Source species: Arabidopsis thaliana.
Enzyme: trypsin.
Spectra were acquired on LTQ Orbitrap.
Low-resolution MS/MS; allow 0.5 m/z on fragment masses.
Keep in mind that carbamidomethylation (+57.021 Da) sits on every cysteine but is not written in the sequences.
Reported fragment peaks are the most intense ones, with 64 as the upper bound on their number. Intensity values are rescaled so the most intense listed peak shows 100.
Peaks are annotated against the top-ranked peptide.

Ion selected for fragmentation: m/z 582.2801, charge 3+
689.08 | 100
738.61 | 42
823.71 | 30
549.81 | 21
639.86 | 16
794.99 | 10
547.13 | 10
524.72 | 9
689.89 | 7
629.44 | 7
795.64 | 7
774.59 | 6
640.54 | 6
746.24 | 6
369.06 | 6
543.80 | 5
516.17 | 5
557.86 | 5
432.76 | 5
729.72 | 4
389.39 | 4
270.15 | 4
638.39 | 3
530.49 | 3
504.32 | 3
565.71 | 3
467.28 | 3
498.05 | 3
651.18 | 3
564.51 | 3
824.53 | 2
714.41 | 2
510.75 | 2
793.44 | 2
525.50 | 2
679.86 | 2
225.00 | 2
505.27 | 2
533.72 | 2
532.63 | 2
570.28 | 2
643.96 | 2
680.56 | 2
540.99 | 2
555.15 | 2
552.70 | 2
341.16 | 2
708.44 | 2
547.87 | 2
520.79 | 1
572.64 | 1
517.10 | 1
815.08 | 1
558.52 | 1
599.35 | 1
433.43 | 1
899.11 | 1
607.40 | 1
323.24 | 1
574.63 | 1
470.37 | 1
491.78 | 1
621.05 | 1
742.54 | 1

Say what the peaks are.
389.39 -> y3 | 504.32 -> y4 | 516.17 -> y8²⁺ | 638.39 -> y10²⁺ | 689.08 -> y11²⁺ | 738.61 -> y12²⁺ | 794.99 -> y13²⁺ | 823.71 -> y14²⁺ | 270.15 -> b3 | 714.41 -> b7 | 467.28 -> y8-H3PO4²⁺ | 639.86 -> y11-H3PO4²⁺ | 774.59 -> y14-H3PO4²⁺ | 549.81 -> parent-H3PO4³⁺

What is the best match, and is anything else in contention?
VGLVTEDS[Phospho]RGFDITR, firm

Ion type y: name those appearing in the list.
y3, y4, y8, y10, y11, y12, y13 and y14.

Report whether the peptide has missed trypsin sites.
Yes, 1: after R9.

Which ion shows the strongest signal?
m/z 689.08 is due to y11²⁺, that is, the last 11 residues (TEDSRGFDITR), charge 2+.